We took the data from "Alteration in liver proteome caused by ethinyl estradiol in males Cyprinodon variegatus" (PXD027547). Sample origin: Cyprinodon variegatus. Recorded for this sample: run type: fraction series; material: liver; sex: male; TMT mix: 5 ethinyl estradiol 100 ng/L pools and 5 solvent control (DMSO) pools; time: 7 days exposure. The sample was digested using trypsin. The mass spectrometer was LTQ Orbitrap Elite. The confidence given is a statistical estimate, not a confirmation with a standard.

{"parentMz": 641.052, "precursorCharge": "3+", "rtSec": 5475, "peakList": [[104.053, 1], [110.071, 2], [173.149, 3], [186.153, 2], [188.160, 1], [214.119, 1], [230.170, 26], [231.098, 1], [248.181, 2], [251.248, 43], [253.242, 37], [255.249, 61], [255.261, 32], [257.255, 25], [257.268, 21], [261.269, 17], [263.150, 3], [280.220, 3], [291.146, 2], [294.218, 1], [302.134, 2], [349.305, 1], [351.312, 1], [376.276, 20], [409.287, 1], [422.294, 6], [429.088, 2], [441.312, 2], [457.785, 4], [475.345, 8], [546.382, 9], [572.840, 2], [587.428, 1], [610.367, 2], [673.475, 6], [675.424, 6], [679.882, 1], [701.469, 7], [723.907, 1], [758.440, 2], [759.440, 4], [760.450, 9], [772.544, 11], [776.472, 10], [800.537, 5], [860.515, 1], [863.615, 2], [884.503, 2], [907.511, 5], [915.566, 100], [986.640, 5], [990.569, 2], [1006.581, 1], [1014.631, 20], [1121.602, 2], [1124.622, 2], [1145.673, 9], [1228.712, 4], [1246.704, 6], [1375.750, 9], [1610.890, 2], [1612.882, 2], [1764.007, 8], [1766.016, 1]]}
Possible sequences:
#1 [TMT6plex]-K[TMT6plex]NVDVMTEAVK[TMT6plex]	0.99
PTMs: a TMT 6/10/11-plex tag on the N-terminus, a TMT 6/10/11-plex tag on K1 and a TMT 6/10/11-plex tag on K11 | Calculated monoisotopic mass: 1920.1323 Da | Explained intensity: 45% | Bonds covered: 10 of 10 | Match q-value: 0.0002
Labelled peaks:
104.05,immonium M
214.12,internal-NV
230.17,intact tag
231.10,internal-TE
294.22,b1(2+)
302.13,internal-TEA
376.28,y1
475.35,y2
546.38,y3
587.43,b1
673.48,a2
675.42,y4
701.47,b2
723.91,b9(2+)
759.44,y5-NH3
772.54,a3
776.47,y5
800.54,b3
907.51,y6
915.57,b4
986.64,a5
1006.58,y7
1014.63,b5
1121.60,y8
1145.67,b6
1228.71,b7-H2O